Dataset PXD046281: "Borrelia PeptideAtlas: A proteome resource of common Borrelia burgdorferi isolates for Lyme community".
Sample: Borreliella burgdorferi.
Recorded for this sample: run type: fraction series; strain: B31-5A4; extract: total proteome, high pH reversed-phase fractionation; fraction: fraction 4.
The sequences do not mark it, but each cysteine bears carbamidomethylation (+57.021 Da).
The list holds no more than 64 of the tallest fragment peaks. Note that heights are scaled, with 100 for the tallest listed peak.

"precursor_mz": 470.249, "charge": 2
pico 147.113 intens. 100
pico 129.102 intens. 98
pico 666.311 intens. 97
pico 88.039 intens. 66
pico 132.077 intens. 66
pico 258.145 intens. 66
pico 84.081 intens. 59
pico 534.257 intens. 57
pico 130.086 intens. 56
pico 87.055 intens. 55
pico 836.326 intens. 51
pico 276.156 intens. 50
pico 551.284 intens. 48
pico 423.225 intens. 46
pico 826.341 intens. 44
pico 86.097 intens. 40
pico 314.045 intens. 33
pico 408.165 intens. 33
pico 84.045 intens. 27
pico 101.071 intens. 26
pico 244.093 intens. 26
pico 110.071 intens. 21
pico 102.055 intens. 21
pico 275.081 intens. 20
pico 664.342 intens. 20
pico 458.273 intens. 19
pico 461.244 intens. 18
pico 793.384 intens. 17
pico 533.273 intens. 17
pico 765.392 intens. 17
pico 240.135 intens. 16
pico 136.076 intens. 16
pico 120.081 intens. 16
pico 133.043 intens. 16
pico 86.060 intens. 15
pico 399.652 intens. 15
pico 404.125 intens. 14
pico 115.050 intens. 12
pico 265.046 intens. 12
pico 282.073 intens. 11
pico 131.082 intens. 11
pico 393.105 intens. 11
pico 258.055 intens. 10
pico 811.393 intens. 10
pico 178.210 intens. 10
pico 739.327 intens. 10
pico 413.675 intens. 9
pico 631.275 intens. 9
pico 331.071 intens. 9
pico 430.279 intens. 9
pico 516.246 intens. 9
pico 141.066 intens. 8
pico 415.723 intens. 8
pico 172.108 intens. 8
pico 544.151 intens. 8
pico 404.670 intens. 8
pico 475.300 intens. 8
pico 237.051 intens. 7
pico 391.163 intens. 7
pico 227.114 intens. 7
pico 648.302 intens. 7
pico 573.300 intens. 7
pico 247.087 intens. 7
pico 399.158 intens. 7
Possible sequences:
- KEM(+15.99)KYPK	medium, 80%
- KEM(+15.99)KPYK	very low, 5%
These differ by one swap of neighbours.
Annotated peaks for the first candidate: 84.045 imm(E-H2O) | 84.081 imm(K-NH3) | 102.055 imm(E) | 129.102 y1-H2O | 130.086 y1-NH3 | 136.076 imm(Y) | 147.113 y1 | 240.135 b2-H2O | 258.145 b2 | 461.244 precursor-H2O++ | 516.246 b4-NH3 | 533.273 b4 | 765.392 a6 | 793.384 b6 | 811.393 y6